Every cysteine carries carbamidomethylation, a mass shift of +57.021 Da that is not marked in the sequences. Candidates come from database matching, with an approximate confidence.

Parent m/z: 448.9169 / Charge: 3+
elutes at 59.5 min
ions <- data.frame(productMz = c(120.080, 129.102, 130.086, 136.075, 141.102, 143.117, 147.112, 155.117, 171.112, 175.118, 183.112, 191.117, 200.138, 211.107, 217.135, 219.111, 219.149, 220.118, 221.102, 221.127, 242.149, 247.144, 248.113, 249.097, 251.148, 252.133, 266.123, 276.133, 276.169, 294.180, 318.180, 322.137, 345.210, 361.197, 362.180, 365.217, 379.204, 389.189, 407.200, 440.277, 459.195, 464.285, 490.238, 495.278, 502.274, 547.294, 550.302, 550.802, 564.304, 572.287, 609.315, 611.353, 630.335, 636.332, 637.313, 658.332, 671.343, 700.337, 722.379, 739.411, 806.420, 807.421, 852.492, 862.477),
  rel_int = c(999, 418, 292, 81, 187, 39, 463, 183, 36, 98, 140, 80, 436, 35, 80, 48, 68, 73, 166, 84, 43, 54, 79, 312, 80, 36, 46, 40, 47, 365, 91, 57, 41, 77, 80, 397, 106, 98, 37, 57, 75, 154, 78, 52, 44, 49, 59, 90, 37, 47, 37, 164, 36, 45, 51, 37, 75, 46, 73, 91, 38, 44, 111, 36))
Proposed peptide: NIQHLQFVAFK
Reliability: confident, 99%
Elemental formula: C64H97N17O15
Theoretical neutral mass: 1343.7350 Da
Bond coverage: 8 of 10
Taxon: Mus musculus
Precursor neutral mass: 1343.729 Da
Order not fixed by the main ion series: N1-Q3
Peaks accounted for: 147.112 [y1] | 294.180 [y2] | 365.217 [y3] | 183.112 [y3++] | 464.285 [y4] | 611.353 [y5] | 739.411 [y6] | 852.492 [y7] | 495.278 [y8++] | 129.102 [y1-H2O] | 130.086 [y1-NH3] | 276.169 [y2-H2O] | 722.379 [y6-NH3] | 211.107 [b2-NH3] | 200.138 [a2] | 143.117 [int. VA-CO] | 171.112 [int. VA] | 191.117 [int. AF-CO] | 219.111 [int. AF] | 219.149 [int. FV-CO] | 242.149 [int. IQ] | 247.144 [int. FV] | 251.148 [int. HL] | 266.123 [int. QH] | 276.133 [int. QF] | 318.180 [int. FVA] | 379.204 [int. IQH] | 120.080 [F immonium]

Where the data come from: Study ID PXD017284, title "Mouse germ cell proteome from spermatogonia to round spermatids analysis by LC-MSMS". organism=Mus musculus. Proteomic profiling of mouse male germ cells isolated at nine sub-stages of spermatogenesis, from spermatogonia through meiosis to round spermatids. Each sample's peptides were split into five high-pH fractions and each fraction was analysed three times. Recorded for this sample: material: male germ cells; fraction: fraction 5. The digestion used trypsin. Fragmentation was carried out by HCD, with Q Exactive HF as the instrument.